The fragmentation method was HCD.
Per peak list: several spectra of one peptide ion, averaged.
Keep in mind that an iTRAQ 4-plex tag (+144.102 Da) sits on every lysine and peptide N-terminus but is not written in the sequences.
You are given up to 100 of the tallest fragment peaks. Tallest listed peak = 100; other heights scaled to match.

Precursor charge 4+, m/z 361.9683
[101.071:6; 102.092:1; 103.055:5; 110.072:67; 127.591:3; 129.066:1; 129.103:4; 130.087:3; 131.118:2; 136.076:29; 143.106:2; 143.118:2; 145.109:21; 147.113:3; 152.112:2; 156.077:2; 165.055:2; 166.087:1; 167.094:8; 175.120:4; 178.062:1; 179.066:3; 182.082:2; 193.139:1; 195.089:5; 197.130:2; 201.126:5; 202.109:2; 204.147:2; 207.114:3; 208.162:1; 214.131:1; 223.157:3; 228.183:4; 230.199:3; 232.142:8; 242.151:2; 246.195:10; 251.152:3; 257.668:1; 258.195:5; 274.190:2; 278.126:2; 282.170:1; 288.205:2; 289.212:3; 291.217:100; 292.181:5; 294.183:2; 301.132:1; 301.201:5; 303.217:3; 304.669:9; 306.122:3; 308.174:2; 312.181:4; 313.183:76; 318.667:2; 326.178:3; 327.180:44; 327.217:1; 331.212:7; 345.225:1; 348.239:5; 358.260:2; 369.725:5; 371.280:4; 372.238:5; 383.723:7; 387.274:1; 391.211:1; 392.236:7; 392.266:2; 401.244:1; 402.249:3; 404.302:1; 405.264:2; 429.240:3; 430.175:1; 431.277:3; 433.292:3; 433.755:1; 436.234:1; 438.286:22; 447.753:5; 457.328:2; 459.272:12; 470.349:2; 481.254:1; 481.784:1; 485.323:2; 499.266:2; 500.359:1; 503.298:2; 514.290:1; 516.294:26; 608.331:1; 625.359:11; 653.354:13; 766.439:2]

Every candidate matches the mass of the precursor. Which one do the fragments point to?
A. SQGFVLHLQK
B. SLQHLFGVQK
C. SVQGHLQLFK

Best fit: C
b and y ion matches: 2 for A, 3 for B and 11 for C.

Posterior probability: 99%
Annotation: y1 = 291.217, y2 = 438.286, b1 = 232.142, b2 = 331.212, b3 = 459.272, b4 = 516.294, b5 = 653.354, b5^2+ = 327.180, b6 = 766.439, b6^2+ = 383.723, b7^2+ = 447.753, y1-17 = 274.190, b4-17 = 499.266, b5-17^2+ = 318.667, a1 = 204.147, a2 = 303.217, a3 = 431.277, a5 = 625.359, internal-GH-28 = 167.094, internal-GH = 195.089, internal-HL-28 = 223.157, internal-LQ = 242.151, internal-HL = 251.152, internal-GHL = 308.174, internal-QGHL = 436.234, imm(Q) = 101.071, imm(H) = 110.072, cleaved tag = 145.109